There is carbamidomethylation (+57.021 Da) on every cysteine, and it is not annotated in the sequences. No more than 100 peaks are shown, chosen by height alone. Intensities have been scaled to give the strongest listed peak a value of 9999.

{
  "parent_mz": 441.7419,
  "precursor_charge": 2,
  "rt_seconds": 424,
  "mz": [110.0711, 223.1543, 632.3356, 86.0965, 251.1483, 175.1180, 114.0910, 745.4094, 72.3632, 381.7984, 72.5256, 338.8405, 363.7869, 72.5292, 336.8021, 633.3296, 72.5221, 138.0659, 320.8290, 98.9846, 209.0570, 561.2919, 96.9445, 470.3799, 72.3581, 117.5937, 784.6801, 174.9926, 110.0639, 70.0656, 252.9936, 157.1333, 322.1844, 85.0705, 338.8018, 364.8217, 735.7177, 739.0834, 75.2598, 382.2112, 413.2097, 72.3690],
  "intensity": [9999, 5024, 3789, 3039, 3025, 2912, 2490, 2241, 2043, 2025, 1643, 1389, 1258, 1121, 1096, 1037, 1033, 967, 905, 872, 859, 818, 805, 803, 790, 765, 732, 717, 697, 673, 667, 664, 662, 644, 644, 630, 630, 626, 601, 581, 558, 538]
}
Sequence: HLAVTADR
ID confidence: secure, 99%
Close rivals: -
Mods: none | Molecular formula: C37H63N13O12 | Monoisotopic mass: 881.4719 Da | Share of listed intensity explained: 50% | Cleavages seen: 4 of 7 | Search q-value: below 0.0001 | Species: Nitrospira moscoviensis | Measured neutral mass: 881.469 Da | Order taken from the database: V4-D7
Fragment ions: y(1) at 175.1180; y(5) at 561.2919; y(6) at 632.3356; y(7) at 745.4094; b(2) at 251.1483; b(3) at 322.1844; a(2) at 223.1543; imm(L/I) at 86.0965; imm(H) at 110.0711

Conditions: The sample was obtained from Nitrospira moscoviensis. Sample conditions: run type: fraction series; strain: M-1; genome: NZ_CP011801.1; material: cells; medium: NOB mineral salts medium with nitrite; setting: membrane bioreactor, steady state; extract: soluble protein fraction, high pH reversed-phase fractionated; fraction: high pH fraction 8. Enzyme used for proteolysis: trypsin. The mass spectrometer used for acquisition was Q Exactive.